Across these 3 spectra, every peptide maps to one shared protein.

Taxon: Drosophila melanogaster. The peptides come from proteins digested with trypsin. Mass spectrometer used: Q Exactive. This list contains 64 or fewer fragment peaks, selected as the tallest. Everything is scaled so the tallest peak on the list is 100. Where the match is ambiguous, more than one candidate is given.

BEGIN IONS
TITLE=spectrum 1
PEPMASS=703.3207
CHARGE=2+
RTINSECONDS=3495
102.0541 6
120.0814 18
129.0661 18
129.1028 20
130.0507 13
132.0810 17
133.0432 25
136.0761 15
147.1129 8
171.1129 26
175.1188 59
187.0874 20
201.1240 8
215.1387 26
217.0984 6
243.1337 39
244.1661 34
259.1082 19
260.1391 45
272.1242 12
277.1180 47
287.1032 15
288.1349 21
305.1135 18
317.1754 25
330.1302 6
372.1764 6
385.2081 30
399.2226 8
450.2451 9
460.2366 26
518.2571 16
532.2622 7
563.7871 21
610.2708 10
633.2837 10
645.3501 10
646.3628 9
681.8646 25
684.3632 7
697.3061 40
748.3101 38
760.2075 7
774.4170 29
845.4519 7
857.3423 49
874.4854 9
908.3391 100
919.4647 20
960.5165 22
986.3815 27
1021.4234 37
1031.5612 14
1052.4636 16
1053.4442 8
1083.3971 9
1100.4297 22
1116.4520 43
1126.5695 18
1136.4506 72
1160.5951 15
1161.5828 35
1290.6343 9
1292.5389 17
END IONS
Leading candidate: IGVDLC[+57.0215]DDEVDR
Confidence: probable
Close rivals: none found
What each peak is: 102.0541 is Imm-E; 133.0432 is Imm-C(cam); 171.1129 is b2; 175.1188 is y1; 272.1242 is internal-GVD; 385.2081 is b4; 518.2571 is y4; 633.2837 is y5; 748.3101 is y6; 908.3391 is y7; 1021.4234 is y8; 1136.4506 is y9; 1292.5389 is y11

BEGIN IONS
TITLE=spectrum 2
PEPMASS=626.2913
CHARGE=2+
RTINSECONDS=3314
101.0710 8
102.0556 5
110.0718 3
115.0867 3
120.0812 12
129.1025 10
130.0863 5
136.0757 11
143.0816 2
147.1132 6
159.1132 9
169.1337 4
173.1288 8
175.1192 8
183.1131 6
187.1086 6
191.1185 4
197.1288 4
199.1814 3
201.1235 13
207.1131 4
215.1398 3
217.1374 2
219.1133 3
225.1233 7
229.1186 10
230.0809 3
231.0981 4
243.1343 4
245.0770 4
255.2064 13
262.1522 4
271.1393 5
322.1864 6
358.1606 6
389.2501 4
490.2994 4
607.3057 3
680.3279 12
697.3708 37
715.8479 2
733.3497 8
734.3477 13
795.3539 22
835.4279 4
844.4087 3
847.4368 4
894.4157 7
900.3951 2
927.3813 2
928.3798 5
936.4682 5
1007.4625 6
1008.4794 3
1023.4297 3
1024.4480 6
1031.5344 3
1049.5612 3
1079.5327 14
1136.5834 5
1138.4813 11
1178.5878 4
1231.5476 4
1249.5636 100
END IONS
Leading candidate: IDEVDC[+57.0215]MTLR
Confidence: secure
Close rivals: none found
What each peak is: 102.0556 is Imm-E; 175.1192 is y1; 201.1235 is a2; 229.1186 is b2; 358.1606 is b3; 389.2501 is y3; 680.3279 is y5; 795.3539 is y6; 894.4157 is y7; 1138.4813 is y9

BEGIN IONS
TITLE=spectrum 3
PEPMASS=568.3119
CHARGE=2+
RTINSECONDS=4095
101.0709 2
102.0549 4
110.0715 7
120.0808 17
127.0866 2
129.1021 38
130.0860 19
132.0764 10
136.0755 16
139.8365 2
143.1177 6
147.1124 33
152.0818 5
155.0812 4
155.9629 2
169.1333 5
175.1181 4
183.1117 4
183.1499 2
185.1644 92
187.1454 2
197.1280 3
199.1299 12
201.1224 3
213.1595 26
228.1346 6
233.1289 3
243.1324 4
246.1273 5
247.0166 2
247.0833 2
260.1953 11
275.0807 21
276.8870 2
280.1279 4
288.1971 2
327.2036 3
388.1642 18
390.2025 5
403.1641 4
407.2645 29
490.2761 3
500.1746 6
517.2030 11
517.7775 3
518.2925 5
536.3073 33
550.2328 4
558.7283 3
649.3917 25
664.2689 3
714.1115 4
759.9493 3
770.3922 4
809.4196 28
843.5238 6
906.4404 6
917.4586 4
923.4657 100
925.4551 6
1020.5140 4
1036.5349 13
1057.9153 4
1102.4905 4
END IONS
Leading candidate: VLNC[+57.0215]IEFLK
Confidence: secure
Close rivals: none found
What each peak is: 102.0549 is Imm-E; 120.0808 is Imm-F; 129.1021 is y1-H2O; 130.0860 is y1-NH3; 147.1124 is y1; 185.1644 is a2; 213.1595 is b2; 228.1346 is internal-LN; 243.1324 is internal-IE; 247.0833 is internal-NC[+57.0215]-CO; 260.1953 is y2; 275.0807 is internal-NC[+57.0215]; 327.2036 is b3; 388.1642 is internal-LNC[+57.0215]; 390.2025 is internal-IEF; 403.1641 is internal-C[+57.0215]IE; 407.2645 is y3; 517.2030 is internal-NC[+57.0215]IE; 518.2925 is y4-H2O; 536.3073 is y4; 550.2328 is internal-C[+57.0215]IEF; 649.3917 is y5; 809.4196 is y6; 906.4404 is y7-NH3; 923.4657 is y7

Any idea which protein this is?
Tektin (Tektin-C, Q8T3Z0).

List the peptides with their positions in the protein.
VLNCIEFLK (117-125), IGVDLCDDEVDR (143-154), IDEVDCMTLR (404-413).

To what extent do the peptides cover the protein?
31 of 421 amino acid residues (7%).